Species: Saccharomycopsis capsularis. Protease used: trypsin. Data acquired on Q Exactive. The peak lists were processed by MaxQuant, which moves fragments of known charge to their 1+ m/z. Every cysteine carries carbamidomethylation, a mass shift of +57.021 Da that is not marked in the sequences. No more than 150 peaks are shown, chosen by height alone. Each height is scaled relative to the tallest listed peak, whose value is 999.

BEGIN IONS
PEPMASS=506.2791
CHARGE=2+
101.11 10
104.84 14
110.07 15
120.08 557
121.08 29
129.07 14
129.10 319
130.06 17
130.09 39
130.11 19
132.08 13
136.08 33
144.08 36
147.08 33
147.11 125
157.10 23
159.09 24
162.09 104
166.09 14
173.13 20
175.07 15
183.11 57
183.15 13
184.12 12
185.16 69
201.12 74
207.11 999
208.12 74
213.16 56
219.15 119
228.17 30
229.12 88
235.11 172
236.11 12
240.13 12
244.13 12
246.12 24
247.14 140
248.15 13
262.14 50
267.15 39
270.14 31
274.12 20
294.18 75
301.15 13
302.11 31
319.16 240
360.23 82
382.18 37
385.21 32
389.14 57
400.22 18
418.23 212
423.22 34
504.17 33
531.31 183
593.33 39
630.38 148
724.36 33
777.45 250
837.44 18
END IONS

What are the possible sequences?
SFFVIVGDK [0.99]

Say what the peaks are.
imm K 101.11
imm F 120.08
imm F M+1 121.08
y1-H2O 129.10
y1-NH3 130.09
y1-H2O M+1 130.11
y1 147.11
VG internal 157.10
VI-CO internal 185.16
a2 207.11
a2 M+1 208.12
VI internal 213.16
FV-CO internal 219.15
b2 235.11
b2 M+1 236.11
y2-H2O 244.13
FV internal 247.14
FV internal M+1 248.15
y2 262.14
y3-H2O 301.15
y3 319.16
FVI internal 360.23
b3 382.18
IVGD internal 385.21
y4-H2O 400.22
y4 418.23
y5 531.31
y6 630.38
y7 777.45

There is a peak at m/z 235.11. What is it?
The ion observed at m/z 235.11 is b2. It represents the first 2 residues (SF), charge 1+.

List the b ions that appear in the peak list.
b2 and b3.

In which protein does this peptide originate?
RNA cytidine acetyltransferase (NAT10, A0AAV5QIM7, Saccharomycopsis crataegensis), residues 24 to 32.